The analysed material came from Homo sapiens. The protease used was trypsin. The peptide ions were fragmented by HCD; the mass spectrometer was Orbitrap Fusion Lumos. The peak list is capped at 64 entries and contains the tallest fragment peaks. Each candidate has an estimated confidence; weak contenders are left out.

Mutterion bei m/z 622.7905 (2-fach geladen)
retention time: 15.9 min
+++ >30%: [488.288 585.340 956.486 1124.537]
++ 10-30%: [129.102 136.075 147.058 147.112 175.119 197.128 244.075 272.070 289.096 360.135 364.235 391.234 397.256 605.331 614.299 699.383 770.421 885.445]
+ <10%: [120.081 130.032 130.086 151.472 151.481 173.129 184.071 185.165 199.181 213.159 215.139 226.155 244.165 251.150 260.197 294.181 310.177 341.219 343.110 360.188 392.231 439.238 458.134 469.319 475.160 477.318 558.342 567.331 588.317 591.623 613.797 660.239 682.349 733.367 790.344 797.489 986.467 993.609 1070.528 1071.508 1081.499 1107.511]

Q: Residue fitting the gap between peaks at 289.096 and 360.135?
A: A residue mass of 71.037, that of alanine (A), matches the observed gap of 71.039.

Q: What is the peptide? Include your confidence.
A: C[Propionamide]NADANPPPFK
ID confidence: 90%

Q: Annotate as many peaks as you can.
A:
ion	m/z
y1	147.112
y2	294.181
y3	391.234
y4	488.288
y5	585.340
y6	699.383
y7	770.421
y8	885.445
y9	956.486
y10	1070.528
b2	289.096
b3	360.135
b4	475.160
b6	660.239
y1-H2O	129.102
y1-NH3	130.086
b2-NH3	272.070
b3-NH3	343.110
b4-NH3	458.134
a1	147.058
F immonium	120.081

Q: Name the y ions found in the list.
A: y1, y2, y3, y4, y5, y6, y7, y8, y9 and y10.